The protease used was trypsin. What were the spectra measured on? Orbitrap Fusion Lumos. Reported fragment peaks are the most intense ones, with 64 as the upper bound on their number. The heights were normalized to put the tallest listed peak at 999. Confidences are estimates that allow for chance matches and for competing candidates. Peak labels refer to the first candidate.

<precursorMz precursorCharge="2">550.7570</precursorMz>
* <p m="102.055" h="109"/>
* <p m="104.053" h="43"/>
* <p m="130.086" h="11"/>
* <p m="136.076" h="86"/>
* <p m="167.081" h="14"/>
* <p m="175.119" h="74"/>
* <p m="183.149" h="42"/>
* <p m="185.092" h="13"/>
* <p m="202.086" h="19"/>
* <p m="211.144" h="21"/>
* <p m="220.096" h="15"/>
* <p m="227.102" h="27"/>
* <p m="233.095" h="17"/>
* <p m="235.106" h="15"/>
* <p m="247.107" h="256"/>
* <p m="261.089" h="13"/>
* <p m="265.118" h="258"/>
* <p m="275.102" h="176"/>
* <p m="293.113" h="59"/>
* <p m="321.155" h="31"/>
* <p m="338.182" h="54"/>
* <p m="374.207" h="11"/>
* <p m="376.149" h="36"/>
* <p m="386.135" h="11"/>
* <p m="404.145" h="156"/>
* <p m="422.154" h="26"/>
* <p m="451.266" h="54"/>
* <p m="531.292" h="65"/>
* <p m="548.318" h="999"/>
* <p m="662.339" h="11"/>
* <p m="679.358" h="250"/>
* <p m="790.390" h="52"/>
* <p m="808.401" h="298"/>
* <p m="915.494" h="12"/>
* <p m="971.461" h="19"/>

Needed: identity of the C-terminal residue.
That is arginine (R).

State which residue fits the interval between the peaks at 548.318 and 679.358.
The gap is 131.040, which matches methionine (M), residue mass 131.040.

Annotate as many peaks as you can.
175.12 [y1] | 338.18 [y2] | 451.27 [y3] | 548.32 [y4] | 679.36 [y5] | 808.40 [y6] | 971.46 [y7] | 293.11 [b2] | 422.15 [b3] | 321.16 [y2-NH3] | 531.29 [y4-NH3] | 790.39 [y6-H2O] | 275.10 [b2-H2O] | 404.15 [b3-H2O] | 102.06 [a1] | 265.12 [a2] | 183.15 [internal PL-CO] | 211.14 [internal PL] | 233.10 [internal EM-CO] | 261.09 [internal EM] | 374.21 [internal PLY] | 104.05 [immonium M] | 136.08 [immonium Y]

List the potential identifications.
EYEMPLYR
Estimated confidence: 0.99

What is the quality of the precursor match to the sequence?
The mass error is -1.3 ppm, as the calculated m/z is 550.7577.

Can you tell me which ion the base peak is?
m/z 548.318 = y4; the last 4 residues (PLYR), charge 1+.